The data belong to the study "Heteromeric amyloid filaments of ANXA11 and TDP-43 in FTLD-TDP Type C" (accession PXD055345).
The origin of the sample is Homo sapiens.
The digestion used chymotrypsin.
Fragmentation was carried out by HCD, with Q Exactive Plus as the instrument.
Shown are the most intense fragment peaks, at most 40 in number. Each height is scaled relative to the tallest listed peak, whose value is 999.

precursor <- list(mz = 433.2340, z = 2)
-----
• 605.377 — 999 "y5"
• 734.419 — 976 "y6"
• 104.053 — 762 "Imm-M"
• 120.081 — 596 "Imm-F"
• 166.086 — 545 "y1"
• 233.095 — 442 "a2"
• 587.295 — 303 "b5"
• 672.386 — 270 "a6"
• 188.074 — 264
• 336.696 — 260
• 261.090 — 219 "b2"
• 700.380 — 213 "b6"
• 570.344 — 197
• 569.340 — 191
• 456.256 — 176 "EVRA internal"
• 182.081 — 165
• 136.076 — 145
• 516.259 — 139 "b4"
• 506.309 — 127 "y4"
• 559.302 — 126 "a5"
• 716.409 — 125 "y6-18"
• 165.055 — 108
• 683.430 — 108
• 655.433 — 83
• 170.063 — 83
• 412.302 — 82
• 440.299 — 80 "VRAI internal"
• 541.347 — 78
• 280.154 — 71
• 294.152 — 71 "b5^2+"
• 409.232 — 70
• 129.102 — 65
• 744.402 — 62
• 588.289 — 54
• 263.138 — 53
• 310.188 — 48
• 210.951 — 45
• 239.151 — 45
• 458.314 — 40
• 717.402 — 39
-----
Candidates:
* MEVRAIF (99%)
Chemical formula: C39H64N10O10S | Calculated mass: 864.4528 Da | Protein match: 2',3'-cyclic-nucleotide 3'-phosphodiesterase (CNP, P09543) | Residues: 388-394 | Neutral mass: 864.453 Da | Termini: one end was not made by the enzyme